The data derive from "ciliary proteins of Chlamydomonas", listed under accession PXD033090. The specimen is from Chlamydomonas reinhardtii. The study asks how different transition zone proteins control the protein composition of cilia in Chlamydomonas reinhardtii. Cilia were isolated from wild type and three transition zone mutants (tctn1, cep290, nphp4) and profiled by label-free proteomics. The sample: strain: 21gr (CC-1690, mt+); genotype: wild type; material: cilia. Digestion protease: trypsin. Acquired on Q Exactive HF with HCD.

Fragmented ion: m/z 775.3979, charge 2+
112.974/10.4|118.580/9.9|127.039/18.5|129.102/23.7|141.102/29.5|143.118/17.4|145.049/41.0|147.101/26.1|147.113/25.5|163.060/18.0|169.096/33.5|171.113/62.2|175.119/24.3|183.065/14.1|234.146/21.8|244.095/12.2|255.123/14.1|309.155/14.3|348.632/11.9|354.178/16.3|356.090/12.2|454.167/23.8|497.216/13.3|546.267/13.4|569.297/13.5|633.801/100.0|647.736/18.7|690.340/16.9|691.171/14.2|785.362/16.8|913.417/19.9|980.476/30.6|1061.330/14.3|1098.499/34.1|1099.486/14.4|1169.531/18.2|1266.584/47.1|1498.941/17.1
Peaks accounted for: 129.102 -> y1-H2O, 141.102 -> internal PA-CO, 143.118 -> a2, 147.113 -> y1, 169.096 -> internal PA, 171.113 -> b2, 234.146 -> y2, 354.178 -> internal PAGQ, 569.297 -> y5, 633.801 -> y12 2+, 690.340 -> y13 2+, 785.362 -> y7, 913.417 -> y8, 1098.499 -> y10, 1169.531 -> y11, 1266.584 -> y12
Possible identities:
  VALPAGQQDTYATSK	0.99
Modified residues: none | Elemental formula: C67H108N18O24 | Monoisotopic mass: 1548.7784 Da | Precursor error: +1.8 ppm | Matched intensity: 56% | Backbone bonds with an ion: 9 of 14 | Neutral mass: 1548.781 Da